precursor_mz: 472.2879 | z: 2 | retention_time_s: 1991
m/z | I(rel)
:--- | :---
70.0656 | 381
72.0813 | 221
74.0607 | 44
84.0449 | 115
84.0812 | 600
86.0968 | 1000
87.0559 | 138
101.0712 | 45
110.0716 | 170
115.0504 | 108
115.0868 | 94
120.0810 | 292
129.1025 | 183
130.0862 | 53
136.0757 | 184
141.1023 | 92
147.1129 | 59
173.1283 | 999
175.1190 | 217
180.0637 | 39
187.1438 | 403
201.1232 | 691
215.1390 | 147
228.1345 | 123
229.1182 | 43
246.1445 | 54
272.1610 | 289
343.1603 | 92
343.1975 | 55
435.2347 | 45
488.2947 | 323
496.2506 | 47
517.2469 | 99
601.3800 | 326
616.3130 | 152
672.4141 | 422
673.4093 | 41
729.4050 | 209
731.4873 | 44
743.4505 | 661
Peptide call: SLAALAK(gg)R (confidence 99%)
Modifications: a diglycine remnant of ubiquitin on K7
Explained intensity: 54%
Bond coverage: 5 of 7
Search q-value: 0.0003
Protein: Large ribosomal subunit protein bL20m (Mrpl20, Q9CQL4)
Position in protein: 115-122
Organism: Mus musculus
Residues whose order the peaks leave open: S1-L2, A6-K7
Fragment annotation: [(175.1190, "y1"), (488.2947, "y3"), (601.3800, "y4"), (672.4141, "y5"), (743.4505, "y6"), (201.1232, "b2"), (272.1610, "b3"), (343.1975, "b4"), (173.1283, "a2"), (86.0968, "immonium L/I")]

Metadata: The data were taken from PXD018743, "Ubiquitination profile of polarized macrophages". In terms of species, the sample is from Mus musculus. Sample details: material: macrophages; treatment: interleukin-4; extract: K-ε-GG ubiquitin remnant peptide enrichment. Enzymatic digestion was performed using trypsin. Instrument = Q Exactive; fragmentation = HCD.